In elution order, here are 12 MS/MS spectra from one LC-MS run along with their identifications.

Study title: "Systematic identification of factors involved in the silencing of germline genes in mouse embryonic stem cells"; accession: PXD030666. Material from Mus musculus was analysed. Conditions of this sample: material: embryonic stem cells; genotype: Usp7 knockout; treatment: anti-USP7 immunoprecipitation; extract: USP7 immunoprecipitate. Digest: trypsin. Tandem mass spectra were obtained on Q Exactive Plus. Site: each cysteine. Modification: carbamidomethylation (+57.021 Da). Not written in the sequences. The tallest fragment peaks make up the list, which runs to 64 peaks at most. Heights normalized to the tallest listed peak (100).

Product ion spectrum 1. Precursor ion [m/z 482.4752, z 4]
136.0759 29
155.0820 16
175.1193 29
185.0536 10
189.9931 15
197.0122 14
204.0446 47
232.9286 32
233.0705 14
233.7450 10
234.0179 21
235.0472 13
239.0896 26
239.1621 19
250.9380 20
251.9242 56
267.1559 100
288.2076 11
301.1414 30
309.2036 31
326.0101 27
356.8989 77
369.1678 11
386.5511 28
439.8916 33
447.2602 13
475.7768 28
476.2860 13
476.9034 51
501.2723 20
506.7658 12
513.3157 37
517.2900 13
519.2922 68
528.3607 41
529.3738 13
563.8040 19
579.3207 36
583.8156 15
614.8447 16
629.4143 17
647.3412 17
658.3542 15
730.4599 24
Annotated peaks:
y1: 175.1193
y4: 528.3607
y5: 629.4143
y6: 730.4599
y7^2: 447.2602
y8^2: 475.7768
y9^2: 519.2922
y10^2: 583.8156
Y immonium: 136.0759
Candidates:
1. GADNDGSGSESGYTTPKKR (fairly confident, 90%)
Mass error: +0.1 ppm
From protein: FMR1-interacting protein NUFIP2 (Nufip2, Q5F2E7)
Species: Mus musculus

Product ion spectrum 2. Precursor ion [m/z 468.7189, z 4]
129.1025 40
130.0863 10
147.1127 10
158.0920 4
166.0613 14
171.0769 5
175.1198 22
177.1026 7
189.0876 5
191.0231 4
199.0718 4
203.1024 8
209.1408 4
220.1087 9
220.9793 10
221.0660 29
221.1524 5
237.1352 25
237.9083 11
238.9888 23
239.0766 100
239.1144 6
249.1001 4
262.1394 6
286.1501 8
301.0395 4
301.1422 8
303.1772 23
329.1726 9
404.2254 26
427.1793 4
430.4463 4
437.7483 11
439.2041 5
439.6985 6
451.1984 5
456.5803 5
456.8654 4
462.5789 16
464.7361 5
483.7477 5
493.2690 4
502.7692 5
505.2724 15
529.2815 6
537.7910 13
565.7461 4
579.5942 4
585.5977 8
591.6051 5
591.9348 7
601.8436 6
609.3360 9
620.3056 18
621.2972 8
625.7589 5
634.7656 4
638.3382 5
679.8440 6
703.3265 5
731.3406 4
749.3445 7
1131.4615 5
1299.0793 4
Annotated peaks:
y1: 175.1198
y2: 303.1772
y3: 404.2254
y4: 505.2724
y5: 620.3056
y6: 749.3445
y7^2: 439.6985
y9^2: 565.7461
y11^2: 703.3265
y14^3: 591.6051
b2: 237.1352
y1-NH3: 158.0920
y2-NH3: 286.1501
y6-H2O: 731.3406
a2: 209.1408
y14^3+i: 591.9348
Candidates:
1. VHTEFKDHEEDTTQR (confident, 99%)
Mass error: +1.0 ppm
From protein: Breast cancer type 2 susceptibility protein homolog (Brca2, P97929)
Species: Mus musculus

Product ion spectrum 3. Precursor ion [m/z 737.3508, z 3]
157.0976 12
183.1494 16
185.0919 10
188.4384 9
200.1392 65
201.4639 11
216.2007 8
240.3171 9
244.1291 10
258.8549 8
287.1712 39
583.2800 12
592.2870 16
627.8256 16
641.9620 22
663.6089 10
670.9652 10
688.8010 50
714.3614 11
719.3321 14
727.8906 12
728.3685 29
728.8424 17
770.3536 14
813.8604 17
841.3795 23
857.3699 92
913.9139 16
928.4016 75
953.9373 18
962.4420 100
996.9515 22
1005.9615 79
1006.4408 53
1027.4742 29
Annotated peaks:
y9: 841.3795
y10: 928.4016
y11: 1027.4742
y17^2: 770.3536
y18^2: 813.8604
y19^2: 857.3699
y20^2: 913.9139
y21^2: 962.4420
y21^3: 641.9620
y22^2: 1005.9615
b2: 200.1392
b3: 287.1712
b13^2: 592.2870
y21-NH3^2: 953.9373
y22-H2O^2: 996.9515
b13-H2O^2: 583.2800
internal-SP-CO: 157.0976
internal-SP: 185.0919
internal-VSG: 244.1291
Candidates:
1. AKSPISSGSSGSHVSGTSSSSGMK (fairly confident, 90%)
Mass error: +1.1 ppm
From protein: Mediator of RNA polymerase II transcription subunit 1 (Med1, Q925J9)
Species: Mus musculus

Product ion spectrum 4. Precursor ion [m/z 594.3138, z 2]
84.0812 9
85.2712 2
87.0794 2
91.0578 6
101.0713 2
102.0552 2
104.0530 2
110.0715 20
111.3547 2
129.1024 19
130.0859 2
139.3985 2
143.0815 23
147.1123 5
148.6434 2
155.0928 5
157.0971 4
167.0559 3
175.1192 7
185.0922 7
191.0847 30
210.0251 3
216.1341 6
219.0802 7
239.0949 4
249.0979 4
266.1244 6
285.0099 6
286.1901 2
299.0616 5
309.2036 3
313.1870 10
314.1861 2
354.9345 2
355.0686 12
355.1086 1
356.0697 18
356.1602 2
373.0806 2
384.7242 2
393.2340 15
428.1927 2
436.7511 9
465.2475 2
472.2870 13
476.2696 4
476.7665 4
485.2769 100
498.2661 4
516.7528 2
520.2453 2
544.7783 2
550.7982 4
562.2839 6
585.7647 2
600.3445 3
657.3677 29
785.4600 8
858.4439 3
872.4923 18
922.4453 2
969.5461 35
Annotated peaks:
y1: 175.1192
y4: 472.2870
y5: 600.3445
y6: 657.3677
y7: 785.4600
y7^2: 393.2340
y8: 872.4923
y8^2: 436.7511
y9: 969.5461
y9^2: 485.2769
y10^2: 550.7982
b2: 219.0802
y7-NH3^2: 384.7242
y9-H2O^2: 476.2696
y9-NH3^2: 476.7665
a2: 191.0847
internal-PS-CO: 157.0971
internal-PS: 185.0922
internal-SK: 216.1341
internal-PSK: 313.1870
internal-PSKGQ: 498.2661
K-NH3 immonium: 84.0812
Q immonium: 101.0713
M immonium: 104.0530
Candidates:
1. SMPSKGQPSLR (confident, 99%)
Mass error: +0.2 ppm
From protein: Echinoderm microtubule-associated protein-like 4 (Eml4, Q3UMY5)
Species: Mus musculus

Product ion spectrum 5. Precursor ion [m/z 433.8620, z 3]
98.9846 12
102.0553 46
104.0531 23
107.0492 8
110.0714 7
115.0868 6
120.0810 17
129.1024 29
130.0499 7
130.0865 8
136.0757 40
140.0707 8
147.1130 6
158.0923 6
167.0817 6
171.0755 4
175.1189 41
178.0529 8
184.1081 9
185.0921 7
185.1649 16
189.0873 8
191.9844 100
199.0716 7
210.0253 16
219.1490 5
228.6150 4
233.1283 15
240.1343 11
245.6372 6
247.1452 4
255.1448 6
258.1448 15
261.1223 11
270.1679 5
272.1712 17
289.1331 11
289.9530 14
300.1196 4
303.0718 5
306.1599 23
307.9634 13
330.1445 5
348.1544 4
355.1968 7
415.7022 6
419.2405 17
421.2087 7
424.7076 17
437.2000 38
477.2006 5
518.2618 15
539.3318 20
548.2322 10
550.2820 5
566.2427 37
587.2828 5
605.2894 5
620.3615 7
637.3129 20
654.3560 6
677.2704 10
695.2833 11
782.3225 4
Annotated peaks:
y1: 175.1189
y2: 306.1599
y3: 437.2000
y4: 566.2427
y5: 695.2833
y6: 782.3225
b2: 258.1448
b3: 355.1968
b4: 518.2618
b5: 605.2894
y1-NH3: 158.0923
y2-NH3: 289.1331
y4-H2O: 548.2322
y5-H2O: 677.2704
b2-H2O: 240.1343
b5-H2O: 587.2828
internal-PYS-H2O: 330.1445
internal-PYS: 348.1544
internal-EPYS: 477.2006
E immonium: 102.0553
M immonium: 104.0531
Y immonium: 136.0757
Candidates:
1. KEPYSEEMMR (confident, 99%)
Mass error: +0.5 ppm
From protein: Tight junction protein 1 (Tjp1, P39447)
Species: Mus musculus

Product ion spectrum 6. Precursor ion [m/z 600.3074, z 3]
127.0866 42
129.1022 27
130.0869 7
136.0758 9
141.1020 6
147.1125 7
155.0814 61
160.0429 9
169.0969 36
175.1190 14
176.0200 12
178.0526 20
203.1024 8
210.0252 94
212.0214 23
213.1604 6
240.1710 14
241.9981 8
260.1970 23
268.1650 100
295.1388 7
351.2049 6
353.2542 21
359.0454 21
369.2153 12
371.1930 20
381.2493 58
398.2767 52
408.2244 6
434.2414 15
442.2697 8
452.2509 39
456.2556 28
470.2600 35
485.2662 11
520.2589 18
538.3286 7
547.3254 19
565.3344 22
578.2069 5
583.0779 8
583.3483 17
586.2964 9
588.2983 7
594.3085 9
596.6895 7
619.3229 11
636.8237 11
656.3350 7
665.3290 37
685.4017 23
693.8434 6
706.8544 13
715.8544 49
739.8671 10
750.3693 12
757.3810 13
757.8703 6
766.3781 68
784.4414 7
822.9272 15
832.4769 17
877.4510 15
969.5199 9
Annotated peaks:
y1: 175.1190
y4: 456.2556
y6: 685.4017
y8: 969.5199
y8^2: 485.2662
y10^2: 586.2964
y11^2: 636.8237
y12^2: 665.3290
y13^2: 715.8544
y14^2: 766.3781
y15^2: 822.9272
b2: 155.0814
b3: 268.1650
b4: 369.2153
b5: 470.2600
y7-NH3^2: 408.2244
y13-H2O^2: 706.8544
y14-NH3^2: 757.8703
b4-H2O: 351.2049
b5-H2O: 452.2509
a2: 127.0866
a3: 240.1710
precursor-H2O^3: 594.3085
internal-TT: 203.1024
Candidates:
1. GPLTTGTSDHFTKPSPR (confident, 99%)
Mass error: -0.3 ppm
From protein: Histone-lysine N-methyltransferase 2C (Kmt2c, Q8BRH4)
Species: Mus musculus

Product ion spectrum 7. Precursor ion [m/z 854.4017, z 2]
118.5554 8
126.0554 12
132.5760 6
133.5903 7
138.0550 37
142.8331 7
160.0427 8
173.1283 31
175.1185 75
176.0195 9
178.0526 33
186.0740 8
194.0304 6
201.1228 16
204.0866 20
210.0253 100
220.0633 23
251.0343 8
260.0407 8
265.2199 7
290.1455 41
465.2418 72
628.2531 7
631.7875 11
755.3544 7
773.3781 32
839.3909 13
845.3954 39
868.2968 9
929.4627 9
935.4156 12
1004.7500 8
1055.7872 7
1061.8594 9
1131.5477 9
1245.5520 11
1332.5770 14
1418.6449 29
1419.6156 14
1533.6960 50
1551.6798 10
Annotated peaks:
y1: 175.1185
y2: 290.1455
y7: 773.3781
y8: 929.4627
y8^2: 465.2418
y11^2: 631.7875
b2: 201.1228
b9: 935.4156
b11: 1131.5477
b14: 1418.6449
b15: 1533.6960
y7-H2O: 755.3544
y11-NH3: 1245.5520
y12-NH3: 1332.5770
y13-NH3: 1419.6156
a2: 173.1283
precursor-H2O^2: 845.3954
Candidates:
1. SIASSSMDRPVSAEDR (fairly confident, 90%)
Mass error: -0.3 ppm
From protein: Centriole and centriolar satellite protein OFD1 (Ofd1, Q80Z25)
Species: Mus musculus

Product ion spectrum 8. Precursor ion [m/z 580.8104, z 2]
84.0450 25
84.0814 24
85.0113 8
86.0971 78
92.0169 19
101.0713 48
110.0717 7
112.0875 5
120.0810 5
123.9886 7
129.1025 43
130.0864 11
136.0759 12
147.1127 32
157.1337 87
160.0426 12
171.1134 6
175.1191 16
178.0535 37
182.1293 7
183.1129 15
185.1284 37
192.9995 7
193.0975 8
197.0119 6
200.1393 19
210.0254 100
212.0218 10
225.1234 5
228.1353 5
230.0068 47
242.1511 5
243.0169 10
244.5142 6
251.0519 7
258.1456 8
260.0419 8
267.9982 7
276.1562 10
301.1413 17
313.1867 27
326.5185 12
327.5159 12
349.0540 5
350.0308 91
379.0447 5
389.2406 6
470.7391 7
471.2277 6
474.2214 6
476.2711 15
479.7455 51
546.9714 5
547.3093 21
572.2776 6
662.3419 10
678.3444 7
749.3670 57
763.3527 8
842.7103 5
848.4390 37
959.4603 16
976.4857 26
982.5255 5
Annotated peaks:
y1: 147.1127
y2: 276.1562
y3: 389.2406
y4: 476.2711
y5: 547.3093
y6: 662.3419
y7: 749.3670
y8: 848.4390
y9: 976.4857
b2: 185.1284
b3: 313.1867
y1-H2O: 129.1025
y1-NH3: 130.0864
y2-H2O: 258.1456
y9-NH3: 959.4603
y9-H2O^2: 479.7455
a2: 157.1337
internal-QV-CO: 200.1393
internal-QV: 228.1353
internal-IQ: 242.1511
E-H2O immonium: 84.0450
K-NH3 immonium: 84.0814
L/I immonium: 86.0971
Q immonium: 101.0713
Candidates:
1. AIQVSDASLEK (confident, 99%)
Mass error: -1.9 ppm
From protein: Breast cancer type 2 susceptibility protein homolog (Brca2, P97929)
Species: Mus musculus

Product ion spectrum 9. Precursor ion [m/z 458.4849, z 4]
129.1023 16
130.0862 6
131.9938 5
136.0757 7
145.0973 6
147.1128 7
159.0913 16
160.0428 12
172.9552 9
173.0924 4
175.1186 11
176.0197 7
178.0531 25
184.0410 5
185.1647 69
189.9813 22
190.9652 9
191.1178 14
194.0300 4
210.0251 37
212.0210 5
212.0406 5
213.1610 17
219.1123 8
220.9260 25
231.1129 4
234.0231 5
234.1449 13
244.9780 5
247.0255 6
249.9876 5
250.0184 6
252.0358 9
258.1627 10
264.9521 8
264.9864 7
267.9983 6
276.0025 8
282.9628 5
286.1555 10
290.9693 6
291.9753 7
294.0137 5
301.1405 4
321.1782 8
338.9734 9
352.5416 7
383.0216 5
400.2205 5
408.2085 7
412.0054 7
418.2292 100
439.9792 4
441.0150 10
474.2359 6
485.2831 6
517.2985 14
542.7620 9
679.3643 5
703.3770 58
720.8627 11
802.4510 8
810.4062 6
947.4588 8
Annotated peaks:
y1: 147.1128
y2: 234.1449
y3: 321.1782
y4: 408.2085
y7: 679.3643
y8: 810.4062
y9: 947.4588
y9^2: 474.2359
y10^2: 542.7620
y14^2: 720.8627
b2: 219.1123
y1-H2O: 129.1023
y1-NH3: 130.0862
a2: 191.1178
Candidates:
1. FAATGSLVHHMTGLSSSK (fairly confident, 90%)
Mass error: +0.6 ppm
From protein: Polymerase delta-interacting protein 3 (Poldip3, Q8BG81)
Species: Mus musculus

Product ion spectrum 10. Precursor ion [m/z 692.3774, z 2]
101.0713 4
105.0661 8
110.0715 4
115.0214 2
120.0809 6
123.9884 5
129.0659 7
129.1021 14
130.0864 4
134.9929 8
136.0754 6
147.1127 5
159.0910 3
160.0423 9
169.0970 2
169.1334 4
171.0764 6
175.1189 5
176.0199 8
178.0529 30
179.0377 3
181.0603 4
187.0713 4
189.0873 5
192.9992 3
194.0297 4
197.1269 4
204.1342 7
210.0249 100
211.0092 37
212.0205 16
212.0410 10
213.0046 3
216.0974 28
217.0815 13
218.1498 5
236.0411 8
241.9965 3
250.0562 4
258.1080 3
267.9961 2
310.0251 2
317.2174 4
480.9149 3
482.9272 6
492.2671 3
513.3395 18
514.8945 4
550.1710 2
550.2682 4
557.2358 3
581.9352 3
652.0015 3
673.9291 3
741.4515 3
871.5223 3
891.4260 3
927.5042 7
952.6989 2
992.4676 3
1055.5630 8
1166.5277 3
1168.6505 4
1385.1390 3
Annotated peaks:
y1: 147.1127
y2: 204.1342
y3: 317.2174
y5: 513.3395
y7: 741.4515
y9: 927.5042
y11: 1055.5630
y12: 1168.6505
b2: 216.0974
y1-H2O: 129.1021
y1-NH3: 130.0864
Q immonium: 101.0713
Candidates:
1. SQLGAGEEVPVIGK (confident, 99%)
Mass error: -0.2 ppm

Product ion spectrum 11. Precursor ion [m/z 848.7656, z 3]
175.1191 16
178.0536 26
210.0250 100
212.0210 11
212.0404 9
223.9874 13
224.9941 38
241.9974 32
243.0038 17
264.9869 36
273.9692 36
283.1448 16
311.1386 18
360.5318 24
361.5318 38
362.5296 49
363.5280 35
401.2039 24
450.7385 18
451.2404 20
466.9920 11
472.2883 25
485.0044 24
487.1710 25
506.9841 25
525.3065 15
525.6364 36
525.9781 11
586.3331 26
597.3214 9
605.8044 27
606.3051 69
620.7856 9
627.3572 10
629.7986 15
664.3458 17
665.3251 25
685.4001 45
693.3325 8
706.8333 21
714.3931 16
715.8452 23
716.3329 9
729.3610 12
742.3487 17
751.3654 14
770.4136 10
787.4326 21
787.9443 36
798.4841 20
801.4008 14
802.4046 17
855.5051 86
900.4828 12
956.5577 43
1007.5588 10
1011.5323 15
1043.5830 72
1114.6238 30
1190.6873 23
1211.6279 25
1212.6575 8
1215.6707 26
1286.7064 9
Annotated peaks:
y1: 175.1191
y4: 472.2883
y5: 586.3331
y6: 685.4001
y7: 798.4841
y8: 855.5051
y9: 956.5577
y10: 1043.5830
y11: 1114.6238
y12: 1215.6707
y13: 1286.7064
b5: 627.3572
b6: 714.3931
b9: 1011.5323
b11^2: 629.7986
b13^2: 715.8452
b14^2: 751.3654
b13-H2O^2: 706.8333
b14-H2O^2: 742.3487
Candidates:
1. KLTFHSPEASCATASTGIVNPSIR (confident, 99%)
Mass error: -2.1 ppm
From protein: Protein aurora borealis (Bora, Q8BS90)
Species: Mus musculus

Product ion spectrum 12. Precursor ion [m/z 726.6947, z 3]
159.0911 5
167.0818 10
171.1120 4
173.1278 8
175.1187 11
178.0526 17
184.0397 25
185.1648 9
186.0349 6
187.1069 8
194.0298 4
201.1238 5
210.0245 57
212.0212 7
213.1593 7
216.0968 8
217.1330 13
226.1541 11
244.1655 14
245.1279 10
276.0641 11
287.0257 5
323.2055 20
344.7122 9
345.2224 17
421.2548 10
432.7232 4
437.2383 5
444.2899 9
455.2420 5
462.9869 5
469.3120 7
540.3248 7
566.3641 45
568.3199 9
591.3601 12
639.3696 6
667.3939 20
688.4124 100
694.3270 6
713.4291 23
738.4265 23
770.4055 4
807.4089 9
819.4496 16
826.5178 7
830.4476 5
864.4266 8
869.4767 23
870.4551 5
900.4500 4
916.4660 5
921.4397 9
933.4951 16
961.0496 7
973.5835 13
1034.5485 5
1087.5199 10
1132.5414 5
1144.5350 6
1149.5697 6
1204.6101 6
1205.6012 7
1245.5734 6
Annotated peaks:
y1: 175.1187
y3: 345.2224
y4: 444.2899
y5: 591.3601
y6: 688.4124
y6^2: 344.7122
y7: 819.4496
y8: 933.4951
y9: 1034.5485
y10: 1149.5697
b2: 213.1593
b4: 421.2548
b5: 568.3199
b6: 667.3939
b7: 738.4265
b8: 869.4767
b10: 1144.5350
b11: 1245.5734
y8-NH3: 916.4660
y10-NH3: 1132.5414
a2: 185.1648
a5: 540.3248
internal-VA: 171.1120
internal-TN: 216.0968
internal-PF-CO: 217.1330
internal-PF: 245.1279
internal-CD: 276.0641
internal-AHFV: 455.2420
Candidates:
1. VLAHFVAMCDTNMPFVGLR (confident, 99%)
Mass error: +1.8 ppm
From protein: Mediator of RNA polymerase II transcription subunit 14 (Med14, A2ABV5)
Species: Mus musculus